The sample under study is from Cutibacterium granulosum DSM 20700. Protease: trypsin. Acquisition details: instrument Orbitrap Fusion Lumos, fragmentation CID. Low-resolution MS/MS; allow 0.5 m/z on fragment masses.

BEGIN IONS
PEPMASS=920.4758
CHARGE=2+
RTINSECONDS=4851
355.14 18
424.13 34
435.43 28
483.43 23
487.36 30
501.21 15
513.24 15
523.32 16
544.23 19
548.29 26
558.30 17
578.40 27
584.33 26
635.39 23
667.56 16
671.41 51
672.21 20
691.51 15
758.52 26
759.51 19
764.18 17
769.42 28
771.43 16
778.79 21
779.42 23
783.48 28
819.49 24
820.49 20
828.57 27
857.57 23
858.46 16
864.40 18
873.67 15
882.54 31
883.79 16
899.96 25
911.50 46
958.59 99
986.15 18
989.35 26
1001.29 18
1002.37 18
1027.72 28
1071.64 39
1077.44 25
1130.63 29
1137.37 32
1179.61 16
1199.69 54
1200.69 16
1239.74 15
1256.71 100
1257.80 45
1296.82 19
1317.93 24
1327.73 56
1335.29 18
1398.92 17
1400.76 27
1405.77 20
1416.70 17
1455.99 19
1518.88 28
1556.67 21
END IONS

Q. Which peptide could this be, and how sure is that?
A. LVAGVAAQYESEVVYNK
Chance of being right: 0.98

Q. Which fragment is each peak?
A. 911.50 [precursor-H2O 2+] | 1071.64 [b11-H2O] | 424.13 [y3] | 1130.63 [y9] | 1400.76 [y12] | 1317.93 [b13] | 483.43 [a6] | 1556.67 [y14] | 1398.92 [b14-H2O] | 1416.70 [b14] | 523.32 [y4] | 873.67 [b9]